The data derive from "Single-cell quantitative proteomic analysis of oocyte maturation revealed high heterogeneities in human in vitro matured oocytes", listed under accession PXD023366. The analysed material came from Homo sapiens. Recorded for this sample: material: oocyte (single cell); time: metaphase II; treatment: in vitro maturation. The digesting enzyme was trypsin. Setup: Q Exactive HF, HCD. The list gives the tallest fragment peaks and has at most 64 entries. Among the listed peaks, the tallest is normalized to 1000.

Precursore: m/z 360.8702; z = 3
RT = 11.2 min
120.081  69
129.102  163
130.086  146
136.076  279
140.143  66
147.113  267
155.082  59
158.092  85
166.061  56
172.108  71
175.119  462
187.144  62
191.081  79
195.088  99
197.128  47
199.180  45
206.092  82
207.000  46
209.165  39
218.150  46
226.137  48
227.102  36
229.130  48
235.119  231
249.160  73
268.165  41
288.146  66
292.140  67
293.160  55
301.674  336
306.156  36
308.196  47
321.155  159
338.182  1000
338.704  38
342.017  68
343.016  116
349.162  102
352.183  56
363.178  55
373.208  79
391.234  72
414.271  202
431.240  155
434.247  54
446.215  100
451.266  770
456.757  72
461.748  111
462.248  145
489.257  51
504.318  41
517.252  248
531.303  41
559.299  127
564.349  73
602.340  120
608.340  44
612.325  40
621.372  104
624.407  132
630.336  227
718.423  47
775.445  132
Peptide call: APHGPGLIYR, 0.99
Mods: none
Formula: C50H77N15O12
Calculated monoisotopic mass: 1079.5876 Da
Share of listed intensity explained: 60%
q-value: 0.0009
Taxon: Homo sapiens
Measured neutral mass: 1079.589 Da
Peptide ends: one end was not made by the enzyme
Order taken from the database: A1-P2
Interpreted peaks:
  136.08 immonium Y
  155.08 internal-GP
  158.09 y1-NH3
  175.12 y1
  195.09 internal-HG
  226.14 y3++
  235.12 internal-PH
  268.17 internal-PGL
  288.15 b3-H2O
  292.14 internal-PHG
  306.16 b3
  321.16 y2-NH3
  338.18 y2
  349.16 internal-HGPG
  363.18 b4
  446.22 internal-PHGPG
  451.27 y3
  456.76 y8++
  489.26 a6
  517.25 b6
  559.30 internal-PHGPGL
  564.35 y4
  602.34 a7
  612.33 b7-H2O
  621.37 y5
  630.34 b7
  718.42 y6
  775.45 y7